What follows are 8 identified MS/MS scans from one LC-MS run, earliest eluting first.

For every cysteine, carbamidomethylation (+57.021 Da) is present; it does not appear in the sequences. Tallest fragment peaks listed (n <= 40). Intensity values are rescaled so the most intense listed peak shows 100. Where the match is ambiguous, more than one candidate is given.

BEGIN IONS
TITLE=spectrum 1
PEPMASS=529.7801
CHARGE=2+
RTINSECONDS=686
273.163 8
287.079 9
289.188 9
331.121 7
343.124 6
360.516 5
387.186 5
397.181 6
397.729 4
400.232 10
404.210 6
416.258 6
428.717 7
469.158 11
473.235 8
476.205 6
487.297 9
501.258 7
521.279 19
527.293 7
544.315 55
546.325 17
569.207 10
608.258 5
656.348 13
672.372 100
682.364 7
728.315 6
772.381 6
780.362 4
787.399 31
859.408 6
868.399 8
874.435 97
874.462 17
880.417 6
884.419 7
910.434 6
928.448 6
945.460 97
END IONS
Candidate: IASDQGALQR
Assignment confidence: 0.99
PTMs: none
Error: -5.6 ppm
Bond coverage: 7 of 9
Identified fragments:
331.121 → int SDQ
387.186 → b4
416.258 → y3
428.717 → y8-H2O^2
473.235 → y9^2
487.297 → y4
527.293 → y5-NH3
544.315 → y5
672.372 → y6
787.399 → y7
874.435 → y8
928.448 → y9-NH3
945.460 → y9

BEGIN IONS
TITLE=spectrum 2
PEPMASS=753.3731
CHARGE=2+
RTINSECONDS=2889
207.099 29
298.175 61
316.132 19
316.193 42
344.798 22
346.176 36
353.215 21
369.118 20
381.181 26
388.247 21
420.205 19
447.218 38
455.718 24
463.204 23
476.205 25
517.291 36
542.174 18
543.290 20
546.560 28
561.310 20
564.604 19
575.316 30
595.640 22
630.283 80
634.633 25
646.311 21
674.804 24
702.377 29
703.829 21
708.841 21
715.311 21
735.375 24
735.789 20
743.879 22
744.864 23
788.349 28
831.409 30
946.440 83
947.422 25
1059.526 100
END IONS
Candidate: TITMLDEQGEQLK
Assignment confidence: 0.99
PTMs: none
Error: -8.4 ppm
Bond coverage: 8 of 12
Identified fragments:
298.175 → b3-H2O
316.193 → b3
346.176 → int ITM
388.247 → y3
447.218 → b4
517.291 → y4
646.311 → y11^2
702.377 → y6
744.864 → precursor-NH3^2
831.409 → y7
946.440 → y8
1059.526 → y9

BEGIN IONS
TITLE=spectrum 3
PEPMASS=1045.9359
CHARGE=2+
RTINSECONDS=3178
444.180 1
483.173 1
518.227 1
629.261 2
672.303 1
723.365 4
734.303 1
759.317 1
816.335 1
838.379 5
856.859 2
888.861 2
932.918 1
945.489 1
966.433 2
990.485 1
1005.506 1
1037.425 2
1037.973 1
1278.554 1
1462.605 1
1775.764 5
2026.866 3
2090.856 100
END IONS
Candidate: WEQGQADYM[+15.9949]GADSFDNIK
Assignment confidence: 0.90
PTMs: oxidation on M9
Error: -5.5 ppm
Bond coverage: 6 of 17
Identified fragments:
444.180 → b3
629.261 → b5
723.365 → y6
838.379 → y7
966.433 → y9
1037.425 → precursor-NH3^2
1462.605 → y13
1775.764 → y16
2090.856 → precursor

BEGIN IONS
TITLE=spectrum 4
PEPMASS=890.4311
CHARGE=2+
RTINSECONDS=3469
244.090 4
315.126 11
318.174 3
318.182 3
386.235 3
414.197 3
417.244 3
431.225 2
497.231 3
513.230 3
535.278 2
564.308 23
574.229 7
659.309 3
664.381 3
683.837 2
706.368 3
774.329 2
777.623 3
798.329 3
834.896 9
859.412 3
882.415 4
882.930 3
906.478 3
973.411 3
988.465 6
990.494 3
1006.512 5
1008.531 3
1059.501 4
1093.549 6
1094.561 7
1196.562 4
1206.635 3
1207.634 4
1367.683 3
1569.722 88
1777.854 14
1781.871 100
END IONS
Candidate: DQAVCISTNGAVFVNGK
Assignment confidence: 0.99
PTMs: only the fixed ones
Error: -8.1 ppm
Bond coverage: 9 of 16
Identified fragments:
244.090 → b2
315.126 → b3
318.174 → y3
414.197 → b4
417.244 → y4
564.308 → y5
574.229 → b5
683.837 → y13^2
774.329 → b7
1006.512 → y10
1093.549 → y11
1094.561 → y11+i
1206.635 → y12
1207.634 → y12+i

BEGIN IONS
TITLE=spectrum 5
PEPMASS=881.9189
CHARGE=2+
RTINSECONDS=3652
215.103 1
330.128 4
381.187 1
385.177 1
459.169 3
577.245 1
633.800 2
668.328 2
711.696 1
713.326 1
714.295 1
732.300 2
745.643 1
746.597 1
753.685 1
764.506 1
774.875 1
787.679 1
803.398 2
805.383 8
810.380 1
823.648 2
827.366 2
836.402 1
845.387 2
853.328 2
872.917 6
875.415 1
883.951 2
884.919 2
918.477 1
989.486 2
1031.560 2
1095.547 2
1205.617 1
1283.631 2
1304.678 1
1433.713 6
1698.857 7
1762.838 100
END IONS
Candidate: DVDEVSSLLHTSVM[+15.9949]SK
Assignment confidence: 0.99
PTMs: oxidation on M14
Error: -12.6 ppm
Bond coverage: 10 of 15
Identified fragments:
215.103 → b2
330.128 → b3
381.187 → y3
459.169 → b4
668.328 → y6
714.295 → b7-H2O
732.300 → b7
774.875 → y14^2
805.383 → y7
827.366 → b8-H2O
845.387 → b8
872.917 → precursor-H2O^2
918.477 → y8
1031.560 → y9
1095.547 → b10
1205.617 → y11
1283.631 → b12
1304.678 → y12
1433.713 → y13
1762.838 → precursor

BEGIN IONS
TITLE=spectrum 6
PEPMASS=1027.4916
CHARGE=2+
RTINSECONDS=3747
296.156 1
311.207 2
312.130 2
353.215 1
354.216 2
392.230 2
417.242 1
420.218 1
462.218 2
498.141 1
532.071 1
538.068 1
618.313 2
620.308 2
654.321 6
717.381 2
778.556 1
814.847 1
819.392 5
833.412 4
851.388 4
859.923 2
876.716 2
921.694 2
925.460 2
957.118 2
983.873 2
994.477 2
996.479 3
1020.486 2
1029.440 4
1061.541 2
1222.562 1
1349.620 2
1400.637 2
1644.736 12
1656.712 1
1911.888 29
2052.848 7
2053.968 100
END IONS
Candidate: AAPLGPM[+15.9949]PNEDIDVSNLER
Assignment confidence: 0.99
PTMs: oxidation on M7
Error: -4.9 ppm
Bond coverage: 8 of 18
Identified fragments:
353.215 → b4
392.230 → b5-H2O
417.242 → y3
618.313 → y5
654.321 → b7
717.381 → y6
851.388 → y15^2
1222.562 → b12
1400.637 → y12
1644.736 → y14
1911.888 → y17
2053.968 → precursor

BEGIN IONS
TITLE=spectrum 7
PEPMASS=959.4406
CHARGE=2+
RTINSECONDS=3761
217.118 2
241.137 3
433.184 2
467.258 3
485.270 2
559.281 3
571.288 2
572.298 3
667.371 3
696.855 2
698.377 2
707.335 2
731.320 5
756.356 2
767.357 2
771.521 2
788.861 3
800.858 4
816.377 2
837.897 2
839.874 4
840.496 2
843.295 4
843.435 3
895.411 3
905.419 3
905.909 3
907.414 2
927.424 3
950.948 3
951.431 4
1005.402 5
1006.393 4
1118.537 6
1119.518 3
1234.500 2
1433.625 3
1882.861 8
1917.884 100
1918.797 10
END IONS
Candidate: AGLGSVSLDLCNGDTGEPR
Assignment confidence: 0.90
PTMs: only the fixed ones
Error: -12.1 ppm
Bond coverage: 6 of 18
Identified fragments:
467.258 → b6-H2O
485.270 → b6
559.281 → y5
572.298 → b7
667.371 → b8-H2O
731.320 → y7
895.411 → y17^2
1005.402 → y9
1433.625 → y13
1917.884 → precursor

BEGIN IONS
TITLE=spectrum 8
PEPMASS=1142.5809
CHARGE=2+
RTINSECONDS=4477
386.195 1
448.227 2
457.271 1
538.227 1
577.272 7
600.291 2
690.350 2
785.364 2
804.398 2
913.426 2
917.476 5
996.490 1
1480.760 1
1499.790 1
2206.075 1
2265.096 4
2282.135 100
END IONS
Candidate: VASQVDGGAQVQQVLNIECLR
Assignment confidence: 0.90
PTMs: only the fixed ones
Error: -7.4 ppm
Bond coverage: 9 of 20
Identified fragments:
386.195 → b4
448.227 → y3
577.272 → y4
600.291 → b6
690.350 → y5
785.364 → b9
804.398 → y6
913.426 → b10
917.476 → y7
1480.760 → b15
1499.790 → y12

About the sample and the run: The sample analysed here came from Bos taurus. Sample details: strain: Holstein (donor dams); material: pooled embryos; setting: developed in vivo; time: blastocyst. Proteins were cut into peptides with trypsin. Measured on timsTOF Pro.